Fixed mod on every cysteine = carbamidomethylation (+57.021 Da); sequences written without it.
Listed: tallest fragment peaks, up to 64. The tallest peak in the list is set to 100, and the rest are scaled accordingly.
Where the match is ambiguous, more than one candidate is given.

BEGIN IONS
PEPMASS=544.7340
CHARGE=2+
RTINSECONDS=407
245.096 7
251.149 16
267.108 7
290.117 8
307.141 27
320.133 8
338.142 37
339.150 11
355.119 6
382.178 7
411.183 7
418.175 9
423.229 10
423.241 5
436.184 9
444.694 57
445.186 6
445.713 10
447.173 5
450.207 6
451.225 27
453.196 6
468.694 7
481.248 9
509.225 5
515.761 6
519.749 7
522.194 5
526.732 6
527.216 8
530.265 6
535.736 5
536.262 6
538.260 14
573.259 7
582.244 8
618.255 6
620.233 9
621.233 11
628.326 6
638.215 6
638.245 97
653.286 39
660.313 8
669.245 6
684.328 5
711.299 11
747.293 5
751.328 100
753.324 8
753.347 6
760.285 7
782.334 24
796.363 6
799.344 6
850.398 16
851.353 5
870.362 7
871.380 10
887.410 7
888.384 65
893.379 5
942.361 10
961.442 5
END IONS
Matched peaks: 307.141: y(2) +CK; 436.184: y(3) +E; 638.245: y(5) +SD; 751.328: y(6) +I; 888.384: y(7) +H; 444.694: y(7)²⁺; 509.225: y(8)²⁺ +E; 338.142: b(3) +AEH; 451.225: b(4) +I; 538.260: b(5) +S; 653.286: b(6) +D; 782.334: b(7) +E; 942.361: b(8) +C; 290.117: y(2)-NH3; 418.175: y(3)-H2O; 267.108: y(4)-H2O²⁺; 620.233: y(5)-H2O; 870.362: y(7)-H2O; 320.133: b(3)-H2O; 535.736: precursor-H2O²⁺; 251.149: int HI
Peptide call: AEHISDECK
Confidence: confident, 99%
Close rivals: none found
Modifications: only the fixed ones
Molecular formula: C43H69N13O18S
Mass error: -6.4 ppm
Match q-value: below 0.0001
Protein match: Large ribosomal subunit protein uL3 (RPL3, P39023)
Neutral mass: 1087.453 Da

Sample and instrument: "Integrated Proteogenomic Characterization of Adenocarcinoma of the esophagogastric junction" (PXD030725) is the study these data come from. Sample: Homo sapiens. Recorded for this sample: material: esophagogastric junction tissue. Protease: trypsin. Measurements were performed with autoflex as the instrument.